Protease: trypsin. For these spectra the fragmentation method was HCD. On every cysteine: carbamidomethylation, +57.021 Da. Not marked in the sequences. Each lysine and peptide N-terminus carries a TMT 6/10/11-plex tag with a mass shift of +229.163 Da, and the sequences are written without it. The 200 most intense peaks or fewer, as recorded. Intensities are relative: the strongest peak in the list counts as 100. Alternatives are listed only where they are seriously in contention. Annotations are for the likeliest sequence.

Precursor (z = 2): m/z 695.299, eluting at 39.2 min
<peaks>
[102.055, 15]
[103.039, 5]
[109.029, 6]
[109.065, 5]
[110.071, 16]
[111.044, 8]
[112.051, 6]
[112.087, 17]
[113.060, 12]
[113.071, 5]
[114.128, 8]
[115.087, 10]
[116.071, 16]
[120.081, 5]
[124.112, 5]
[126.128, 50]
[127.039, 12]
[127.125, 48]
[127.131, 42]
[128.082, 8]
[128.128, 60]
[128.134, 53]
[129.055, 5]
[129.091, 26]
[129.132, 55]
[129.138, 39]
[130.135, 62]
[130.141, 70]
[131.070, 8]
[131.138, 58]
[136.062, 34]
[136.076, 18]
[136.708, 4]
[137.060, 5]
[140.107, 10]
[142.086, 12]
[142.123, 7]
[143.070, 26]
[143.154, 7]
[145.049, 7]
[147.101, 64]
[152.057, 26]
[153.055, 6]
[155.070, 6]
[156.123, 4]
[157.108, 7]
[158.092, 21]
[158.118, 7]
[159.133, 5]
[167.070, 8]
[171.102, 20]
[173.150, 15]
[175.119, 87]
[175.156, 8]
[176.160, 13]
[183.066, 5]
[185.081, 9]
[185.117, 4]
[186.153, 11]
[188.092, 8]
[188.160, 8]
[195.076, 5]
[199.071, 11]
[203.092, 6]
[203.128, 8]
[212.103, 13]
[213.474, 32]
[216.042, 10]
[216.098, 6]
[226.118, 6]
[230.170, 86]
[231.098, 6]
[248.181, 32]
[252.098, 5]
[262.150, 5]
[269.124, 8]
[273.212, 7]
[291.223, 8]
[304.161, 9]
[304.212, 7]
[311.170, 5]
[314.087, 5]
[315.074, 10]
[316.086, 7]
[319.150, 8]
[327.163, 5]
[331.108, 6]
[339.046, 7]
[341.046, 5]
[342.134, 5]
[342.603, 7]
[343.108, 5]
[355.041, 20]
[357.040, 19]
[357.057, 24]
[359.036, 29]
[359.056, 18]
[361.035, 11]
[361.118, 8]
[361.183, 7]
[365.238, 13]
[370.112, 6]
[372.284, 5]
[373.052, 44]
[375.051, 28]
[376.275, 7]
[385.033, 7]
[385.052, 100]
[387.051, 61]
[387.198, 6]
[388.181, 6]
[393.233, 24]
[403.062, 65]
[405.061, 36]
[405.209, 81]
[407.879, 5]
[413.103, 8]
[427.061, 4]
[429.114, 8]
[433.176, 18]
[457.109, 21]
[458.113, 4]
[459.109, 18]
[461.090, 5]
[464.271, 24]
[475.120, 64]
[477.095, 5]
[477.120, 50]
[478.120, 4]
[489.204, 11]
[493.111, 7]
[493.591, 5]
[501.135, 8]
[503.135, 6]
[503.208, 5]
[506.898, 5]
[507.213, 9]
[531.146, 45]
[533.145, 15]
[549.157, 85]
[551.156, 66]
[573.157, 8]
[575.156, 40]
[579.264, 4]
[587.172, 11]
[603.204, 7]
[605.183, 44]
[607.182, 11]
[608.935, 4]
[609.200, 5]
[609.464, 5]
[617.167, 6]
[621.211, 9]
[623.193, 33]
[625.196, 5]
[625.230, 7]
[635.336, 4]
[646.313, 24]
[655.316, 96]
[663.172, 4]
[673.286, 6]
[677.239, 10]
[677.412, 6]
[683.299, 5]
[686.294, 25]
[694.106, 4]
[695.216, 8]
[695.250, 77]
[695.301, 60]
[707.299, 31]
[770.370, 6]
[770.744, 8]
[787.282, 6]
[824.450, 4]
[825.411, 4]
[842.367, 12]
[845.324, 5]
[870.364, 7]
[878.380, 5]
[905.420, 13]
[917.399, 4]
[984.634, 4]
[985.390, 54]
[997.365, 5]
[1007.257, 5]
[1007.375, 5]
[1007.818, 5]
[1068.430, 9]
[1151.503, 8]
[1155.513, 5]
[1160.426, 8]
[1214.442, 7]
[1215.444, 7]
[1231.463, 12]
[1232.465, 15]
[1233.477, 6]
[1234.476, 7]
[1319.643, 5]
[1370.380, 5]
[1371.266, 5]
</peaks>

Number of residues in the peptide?
The peptide has 8 residues.

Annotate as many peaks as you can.
  175.119 y(1)+
  230.170 intact tag
  405.209 y(3)+
  130.141 reporter ion
  130.135 reporter ion
  695.301 prec++
  128.128 reporter ion
  131.138 reporter ion
  129.132 reporter ion
  985.390 b(5)+
  128.134 reporter ion
  126.128 reporter ion
  127.125 reporter ion
  127.131 reporter ion
  129.138 reporter ion
  707.299 b(3)+
  686.294 prec-H2O++
  464.271 b(2)+
  393.233 b(1)+
  646.313 prec-H3PO4++
  158.092 y(1)-NH3+
  136.076 Y immonium
  112.087 R-NH3 immonium
  102.055 E immonium
  365.238 a(1)+
  842.367 a(4)+
  216.042 Y(ph) immonium
  304.161 y(2)+
  1068.430 b(6)-H2O+
  870.364 b(4)+
  157.108 y(1)-H2O+
  387.198 y(3)-H2O+
  388.181 y(3)-NH3+
  683.299 y(5)+
  997.365 y(7)+
  503.208 y(4)-NH3+

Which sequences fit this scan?
YAY(+79.97)YDTER
Estimated probability: 0.95